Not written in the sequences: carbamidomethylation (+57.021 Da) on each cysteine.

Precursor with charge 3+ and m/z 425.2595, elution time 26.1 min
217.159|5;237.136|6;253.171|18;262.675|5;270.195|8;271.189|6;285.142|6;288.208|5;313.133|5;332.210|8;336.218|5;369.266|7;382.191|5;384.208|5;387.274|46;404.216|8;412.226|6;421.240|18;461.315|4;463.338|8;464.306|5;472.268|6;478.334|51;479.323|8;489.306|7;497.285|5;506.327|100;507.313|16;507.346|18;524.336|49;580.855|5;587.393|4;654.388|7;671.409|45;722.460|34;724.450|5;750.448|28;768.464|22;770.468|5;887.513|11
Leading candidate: IRVHPFHVLR
Probability: 99%
Mods: none; Matched intensity: 78%
Annotation:
mz,ion
237.136,int(VH)
253.171,b(2)-NH3
262.675,y(4) 2+
270.195,b(2)
288.208,y(2)
369.266,b(3)
382.191,int(HPF)
384.208,int(FHV)
387.274,y(3)
478.334,a(4)
489.306,b(4)-NH3
506.327,b(4)
507.313,y(4)-NH3
524.336,y(4)
580.855,y(9) 2+
654.388,y(5)-NH3
671.409,y(5)
722.460,a(6)
750.448,b(6)
768.464,y(6)
887.513,b(7)

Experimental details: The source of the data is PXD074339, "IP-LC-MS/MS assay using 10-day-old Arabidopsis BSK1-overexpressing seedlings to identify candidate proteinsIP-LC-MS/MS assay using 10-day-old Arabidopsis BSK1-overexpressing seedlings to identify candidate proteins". Sample: Arabidopsis thaliana. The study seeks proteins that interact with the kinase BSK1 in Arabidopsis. Peptides were generated by digestion with trypsin. Instrument = timsTOF Pro; fragmentation = CID.